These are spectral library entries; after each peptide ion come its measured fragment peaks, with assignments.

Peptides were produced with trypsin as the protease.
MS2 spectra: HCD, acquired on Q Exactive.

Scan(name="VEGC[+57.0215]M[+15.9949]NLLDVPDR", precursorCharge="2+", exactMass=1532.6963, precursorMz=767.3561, peaks=[(164.658, 108), (175.119, 163, "y1"), (178.054, 999), (183.051, 104), (201.124, 244, "a2"), (210.025, 431), (212.021, 117), (218.059, 125, "internal GC[+57.0215]"), (387.197, 625, "y3"), (388.456, 135), (486.267, 513, "y4"), (601.293, 316, "y5"), (714.377, 337, "y6"), (791.392, 165), (827.469, 142, "y7"), (941.503, 225, "y8"), (1024.532, 122), (1305.594, 169, "y11")])
P(correct): 99%

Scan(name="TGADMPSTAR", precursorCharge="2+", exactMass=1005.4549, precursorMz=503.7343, peaks=[(101.072, 17, "internal GA-CO"), (104.053, 84, "Imm-M"), (110.072, 93), (110.465, 12), (113.071, 20), (115.087, 19), (118.155, 12), (119.917, 10), (129.066, 24, "internal GA"), (129.102, 91), (130.086, 32), (131.082, 134, "a2"), (136.076, 55), (136.437, 12), (139.868, 12), (141.066, 12, "b2-H2O"), (147.113, 42), (159.076, 454, "b2"), (160.133, 15), (164.117, 11), (166.061, 32), (171.076, 20), (175.119, 73, "y1"), (178.054, 21), (185.093, 33, "internal PS"), (192.014, 13), (192.102, 13), (209.140, 20), (210.026, 30), (212.103, 25, "b3-H2O"), (212.373, 12), (217.136, 12), (219.079, 21), (220.108, 25), (224.102, 32), (230.113, 104, "b3"), (237.134, 40), (244.093, 79, "internal GAD"), (246.158, 21, "y2"), (266.148, 58, "y5(2+)"), (268.130, 31), (272.105, 13), (292.030, 48), (299.135, 45), (324.913, 14), (327.131, 50, "b4-H2O"), (331.668, 18, "y6(2+)"), (345.141, 244, "b4"), (347.206, 21, "y3"), (383.155, 53), (387.133, 13), (400.183, 84), (430.175, 14), (434.238, 61, "y4"), (458.166, 17, "b5-H2O"), (476.176, 16, "b5"), (485.329, 14), (513.280, 27, "y5-H2O"), (514.265, 49, "y5-NH3"), (531.289, 999, "y5"), (636.341, 14), (660.270, 13, "b7"), (662.329, 348, "y6"), (700.434, 15), (759.350, 15, "y7-H2O"), (777.358, 324, "y7"), (848.394, 166, "y8"), (905.413, 126, "y9")])
P(correct): 99%

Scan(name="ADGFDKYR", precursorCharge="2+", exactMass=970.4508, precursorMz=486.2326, peaks=[(101.072, 178), (102.055, 121), (120.081, 405, "Imm-F"), (129.102, 999), (130.086, 290), (141.066, 260), (147.113, 261), (157.061, 162), (159.077, 130, "a2"), (167.727, 102), (175.071, 177), (175.119, 272, "y1"), (178.053, 148), (187.071, 243, "b2"), (206.627, 129), (208.320, 107), (211.606, 169), (226.120, 126), (271.691, 103), (278.878, 131), (291.155, 107, "y4(2+)"), (338.181, 176, "y2"), (343.353, 106), (393.202, 565, "y6(2+)"), (441.710, 140, "y7-H2O(2+)"), (450.717, 312, "y7(2+)"), (466.276, 326, "y3"), (581.305, 576, "y4"), (613.367, 276), (685.355, 178), (713.356, 522), (785.390, 501, "y6"), (900.413, 222, "y7")])
P(correct): 99%

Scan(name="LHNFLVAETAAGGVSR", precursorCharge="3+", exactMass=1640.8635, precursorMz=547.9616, peaks=[(101.072, 65), (102.055, 170, "Imm-E"), (110.072, 116, "Imm-H"), (115.087, 66), (116.070, 35), (120.081, 169, "Imm-F"), (129.102, 157, "internal GV-CO"), (136.076, 270), (143.118, 36, "internal VA-CO"), (145.097, 63, "internal TA-CO"), (147.113, 61), (157.097, 40, "internal GV"), (158.092, 54, "y1-NH3"), (159.078, 36), (159.092, 90), (163.112, 86), (167.081, 63), (171.113, 59, "internal VA"), (173.092, 104, "internal TA"), (173.130, 43), (175.120, 152, "y1"), (178.053, 58), (179.048, 41), (185.092, 34), (185.164, 58), (187.108, 41, "internal VS"), (195.077, 46), (197.129, 73), (199.181, 254), (201.087, 109, "internal AE"), (201.124, 62), (207.112, 69), (207.548, 34), (210.026, 58), (211.008, 45), (211.142, 35), (213.087, 122), (227.176, 113), (234.123, 86, "internal NF-CO"), (238.119, 40), (245.125, 123, "y2-NH3"), (250.087, 62), (251.150, 222, "b2"), (252.109, 54, "internal HN"), (257.161, 53), (262.119, 49, "internal NF"), (262.151, 71, "y2"), (266.114, 60), (272.163, 134), (278.113, 66), (284.125, 210), (299.179, 66), (302.138, 38), (336.114, 37), (365.193, 78, "b3"), (375.202, 70, "internal NFL"), (384.232, 42), (398.229, 33, "b7(2+)"), (418.241, 197, "y4"), (438.712, 46), (457.252, 62, "y5-H2O"), (475.263, 950, "y5"), (484.263, 37, "a4"), (491.260, 57), (504.271, 93, "b9-H2O(2+)"), (512.265, 251, "b4"), (525.791, 44), (528.285, 55, "y6-H2O"), (546.299, 999, "y6"), (572.318, 61), (576.823, 54), (597.349, 106, "a5"), (611.328, 58), (613.276, 68), (617.337, 416, "y7"), (625.348, 323, "b5"), (682.367, 39), (696.395, 85), (705.364, 60), (718.383, 257, "y8"), (724.415, 453, "b6"), (769.362, 110), (795.454, 234, "b7"), (796.447, 94), (797.430, 58), (804.442, 184), (811.408, 36), (817.438, 49), (829.417, 75, "y9-H2O"), (847.425, 97, "y9"), (868.438, 209), (869.429, 112), (882.452, 48), (884.459, 66), (894.423, 79), (900.447, 90, "y10-H2O"), (918.469, 75, "y10"), (924.489, 160, "b8"), (981.474, 118), (1007.524, 109, "b9-H2O")])
P(correct): 99%